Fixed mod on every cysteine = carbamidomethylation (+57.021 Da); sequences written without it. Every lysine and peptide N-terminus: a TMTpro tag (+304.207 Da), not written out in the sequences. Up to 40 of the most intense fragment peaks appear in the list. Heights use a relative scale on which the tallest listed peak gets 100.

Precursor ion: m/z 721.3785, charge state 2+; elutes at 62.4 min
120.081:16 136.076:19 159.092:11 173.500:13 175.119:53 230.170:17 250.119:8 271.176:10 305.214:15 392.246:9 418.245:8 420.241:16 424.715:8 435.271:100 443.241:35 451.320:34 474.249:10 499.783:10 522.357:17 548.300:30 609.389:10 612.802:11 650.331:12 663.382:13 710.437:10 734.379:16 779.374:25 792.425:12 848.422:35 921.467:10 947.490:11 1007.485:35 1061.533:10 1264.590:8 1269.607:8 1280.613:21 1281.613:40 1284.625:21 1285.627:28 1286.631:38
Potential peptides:
#1 SEEEIDFLR 99%
Precursor mass error: +0.2 ppm | Share of listed intensity explained: 39% | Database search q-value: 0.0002 | Protein: Eukaryotic translation initiation factor 3 subunit L (Eif3l, A0A8I5ZLD0) | Location: 265-273 | Order taken from the database: I5-D6, F7-L8
Identified fragments: 120.08 -> F immonium, 175.12 -> y1, 271.18 -> y2-NH3, 305.21 -> tag ion, 392.25 -> b1, 418.25 -> y3-NH3, 435.27 -> y3, 650.33 -> b3, 663.38 -> y5, 779.37 -> b4, 792.43 -> y6, 921.47 -> y7, 1007.49 -> b6

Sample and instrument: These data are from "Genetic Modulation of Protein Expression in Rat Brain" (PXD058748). Biological source: Rattus norvegicus. Conditions of this sample: material: whole brain. Digestion: trypsin. The measurements used Orbitrap Fusion as the mass spectrometer and HCD for fragmentation.